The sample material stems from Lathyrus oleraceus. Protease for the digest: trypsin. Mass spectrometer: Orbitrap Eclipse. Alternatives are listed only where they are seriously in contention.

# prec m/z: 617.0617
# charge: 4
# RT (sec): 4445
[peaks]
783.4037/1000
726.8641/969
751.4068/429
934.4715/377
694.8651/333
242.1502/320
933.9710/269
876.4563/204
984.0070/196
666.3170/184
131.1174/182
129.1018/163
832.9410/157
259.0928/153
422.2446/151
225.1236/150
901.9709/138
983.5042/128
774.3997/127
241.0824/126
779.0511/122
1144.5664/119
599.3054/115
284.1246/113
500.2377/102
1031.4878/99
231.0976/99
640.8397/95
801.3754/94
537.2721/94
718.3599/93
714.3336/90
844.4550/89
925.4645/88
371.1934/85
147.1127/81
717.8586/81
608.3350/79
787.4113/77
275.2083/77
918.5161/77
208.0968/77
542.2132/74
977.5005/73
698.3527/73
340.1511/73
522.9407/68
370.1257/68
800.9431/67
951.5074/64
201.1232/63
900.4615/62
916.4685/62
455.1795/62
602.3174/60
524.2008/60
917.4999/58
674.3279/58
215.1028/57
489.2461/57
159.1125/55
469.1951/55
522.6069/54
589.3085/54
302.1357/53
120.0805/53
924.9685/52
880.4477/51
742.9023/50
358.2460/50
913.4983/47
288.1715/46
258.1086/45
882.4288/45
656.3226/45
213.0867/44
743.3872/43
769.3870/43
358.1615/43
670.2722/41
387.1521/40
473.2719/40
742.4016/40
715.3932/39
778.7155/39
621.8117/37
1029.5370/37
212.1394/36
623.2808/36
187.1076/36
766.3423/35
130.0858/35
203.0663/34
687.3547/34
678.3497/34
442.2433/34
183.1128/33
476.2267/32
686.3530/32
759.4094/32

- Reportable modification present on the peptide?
  Yes, oxidation on M19.

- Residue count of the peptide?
  21 residues long.

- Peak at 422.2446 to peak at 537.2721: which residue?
  The step is 115.0275; aspartate (D) has residue mass 115.0269 and matches it.

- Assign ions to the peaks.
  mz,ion
147.11,y1
275.21,y2
422.24,y3
537.27,y4
666.32,y5
880.45,y7
977.50,y8
640.84,y10^2+
698.35,y11^2+
726.86,y12^2+
783.40,y13^2+
522.61,y13^3+
832.94,y14^2+
876.46,y15^2+
933.97,y16^2+
983.50,y17^2+
242.15,b2
371.19,b3
500.24,b4
599.31,b5
714.33,b6
900.46,b16^2+
129.10,y1-H2O
130.09,y1-NH3
358.25,y3-CH4SO
473.27,y4-CH4SO
602.32,y5-CH4SO
913.50,y8-CH4SO
694.87,y12-CH4SO^2+
717.86,y12-H2O^2+
751.41,y13-CH4SO^2+
774.40,y13-H2O^2+
800.94,y14-CH4SO^2+
844.46,y15-CH4SO^2+
901.97,y16-CH4SO^2+
924.97,y16-H2O^2+
925.46,y16-NH3^2+
951.51,y17-CH4SO^2+
225.12,b2-NH3
882.43,b8-H2O
159.11,internal-SV-CO
187.11,internal-SV
203.07,internal-DS
215.10,internal-VD
231.10,internal-EE-CO
241.08,internal-EE-H2O
258.11,internal-QE
259.09,internal-EE
284.12,internal-VDS-H2O
302.14,internal-VDS
340.15,internal-EEV-H2O
358.16,internal-EEV
387.15,internal-QEE
442.24,internal-LGDR
476.23,internal-GDRF
120.08,immonium F
522.94,y13^3+ isotope
718.36,y12-H2O^2+ isotope
934.47,y16^2+ isotope
984.01,y17^2+ isotope

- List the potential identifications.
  {"LQEEVDSVLGDRFPTIEDM(ox)KK": 0.99}

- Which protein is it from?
  Protein LUTEIN DEFICIENT 5, chloroplastic (KIW84_033458, A0A9D4XWY2, Pisum sativum), residues 427 to 447.

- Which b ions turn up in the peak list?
  b2, b3, b4, b5, b6 and b16.

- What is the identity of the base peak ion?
  The m/z 783.4037 peak is y13^2+, meaning the last 13 residues (LGDRFPTIEDMKK), charge 2+.

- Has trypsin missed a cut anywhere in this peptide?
  2, after R12 and K20.